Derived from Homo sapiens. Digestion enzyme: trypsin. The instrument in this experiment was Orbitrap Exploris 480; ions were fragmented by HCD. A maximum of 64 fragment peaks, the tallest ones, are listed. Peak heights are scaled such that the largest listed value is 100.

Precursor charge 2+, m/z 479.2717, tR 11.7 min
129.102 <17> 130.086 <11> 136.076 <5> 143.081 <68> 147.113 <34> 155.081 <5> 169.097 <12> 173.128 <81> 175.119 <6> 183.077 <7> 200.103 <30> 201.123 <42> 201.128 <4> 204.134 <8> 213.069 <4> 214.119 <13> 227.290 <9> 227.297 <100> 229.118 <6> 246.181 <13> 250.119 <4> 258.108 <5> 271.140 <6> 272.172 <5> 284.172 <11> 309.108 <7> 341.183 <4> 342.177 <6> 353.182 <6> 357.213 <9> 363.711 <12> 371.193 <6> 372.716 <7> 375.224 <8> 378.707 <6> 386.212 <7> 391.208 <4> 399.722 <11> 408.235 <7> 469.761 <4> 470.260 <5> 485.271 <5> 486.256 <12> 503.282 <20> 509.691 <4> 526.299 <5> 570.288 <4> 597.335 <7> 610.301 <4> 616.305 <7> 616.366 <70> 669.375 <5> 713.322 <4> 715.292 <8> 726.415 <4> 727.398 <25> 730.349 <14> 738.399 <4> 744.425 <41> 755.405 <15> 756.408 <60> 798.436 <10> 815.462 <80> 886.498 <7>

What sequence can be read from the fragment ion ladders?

The precursor at m/z 479.2717 with charge 2+ has a neutral mass of 956.529 Da.

y ladder, read from the C-terminal end, beginning with water plus a proton (19.018):
y1 147.113: +128.095 = K
y2 246.181: +99.068 = V
y3 375.224: +129.043 = E
y4 503.282: +128.058 = Q
y5 616.366: +113.084 = L/I
y6 744.425: +128.059 = Q
y7 815.462: +71.037 = A
y8 886.498: +71.036 = A
From the end of the y ladder to the whole peptide (MH+): 71.04 = A

The b series goes from the N-terminus, and its starting value is a proton (1.007):
b2 143.081: +142.074 = a gap consistent with A + A
b3 214.119: +71.038 = A
b4 342.177: +128.058 = Q

Match: AAAQIQEVK, calculated mass 956.529 Da. The masses do not tell L from I, so that choice is not read from the ladders.

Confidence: near certain
Ions assigned: y7 = 815.46, y5 = 616.37, b2 = 143.08, int EV-CO = 201.12, y6 = 744.43, y1 = 147.11, int AQ = 200.10, y6-NH3 = 727.40, y4 = 503.28, y1-H2O = 129.10, y2 = 246.18, b3 = 214.12, y4-NH3 = 486.26, y6-H2O^2+ = 363.71, y1-NH3 = 130.09, y7-NH3^2+ = 399.72, y7-NH3 = 798.44, y3-H2O = 357.21, y3 = 375.22, y7^2+ = 408.24, y6^2+ = 372.72, y8 = 886.50, int IQE = 371.19, int AAQ = 271.14, int IQE-H2O = 353.18, int EV = 229.12, b4 = 342.18, int QE = 258.11, y4-H2O = 485.27, int IQEV = 470.26, y6-H2O = 726.42